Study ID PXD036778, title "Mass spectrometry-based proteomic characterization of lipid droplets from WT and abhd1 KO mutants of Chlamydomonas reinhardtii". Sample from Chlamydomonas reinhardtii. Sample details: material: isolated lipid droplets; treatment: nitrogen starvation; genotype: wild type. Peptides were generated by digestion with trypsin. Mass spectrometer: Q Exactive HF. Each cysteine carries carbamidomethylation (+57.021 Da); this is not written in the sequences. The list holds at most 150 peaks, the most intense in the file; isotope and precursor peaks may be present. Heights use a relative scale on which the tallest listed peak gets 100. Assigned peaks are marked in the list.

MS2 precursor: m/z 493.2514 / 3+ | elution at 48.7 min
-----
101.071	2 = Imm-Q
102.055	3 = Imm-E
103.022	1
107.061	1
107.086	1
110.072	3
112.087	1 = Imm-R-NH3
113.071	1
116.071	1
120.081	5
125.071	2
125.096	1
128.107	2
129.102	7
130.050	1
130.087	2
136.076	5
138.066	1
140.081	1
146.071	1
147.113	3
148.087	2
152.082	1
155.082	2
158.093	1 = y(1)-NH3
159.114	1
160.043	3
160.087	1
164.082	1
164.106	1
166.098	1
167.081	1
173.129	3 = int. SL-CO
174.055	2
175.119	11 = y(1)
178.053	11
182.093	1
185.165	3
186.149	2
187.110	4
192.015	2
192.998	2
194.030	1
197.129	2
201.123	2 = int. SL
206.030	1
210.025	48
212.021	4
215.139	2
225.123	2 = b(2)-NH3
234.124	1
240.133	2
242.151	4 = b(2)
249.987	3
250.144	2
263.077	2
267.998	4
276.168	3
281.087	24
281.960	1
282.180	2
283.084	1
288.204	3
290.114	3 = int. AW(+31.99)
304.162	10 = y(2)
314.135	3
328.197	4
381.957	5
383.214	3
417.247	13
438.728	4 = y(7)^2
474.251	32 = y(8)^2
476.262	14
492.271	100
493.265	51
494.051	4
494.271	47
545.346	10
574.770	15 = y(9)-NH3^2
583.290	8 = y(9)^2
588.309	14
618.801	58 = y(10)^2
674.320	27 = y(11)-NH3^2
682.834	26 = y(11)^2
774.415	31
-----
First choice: LQAW(+31.99)ASLSREER
ID confidence: 0.90
Mods: dioxidation on W4
Calculated monoisotopic mass: 1476.7321 Da
Bond coverage: 7 of 11
From protein: Mitochondrial proton/calcium exchanger protein (CHLRE_15g639150v5, A0A2K3CWS2)
Taxon: Chlamydomonas reinhardtii
Stretches of unproven order: S6-E10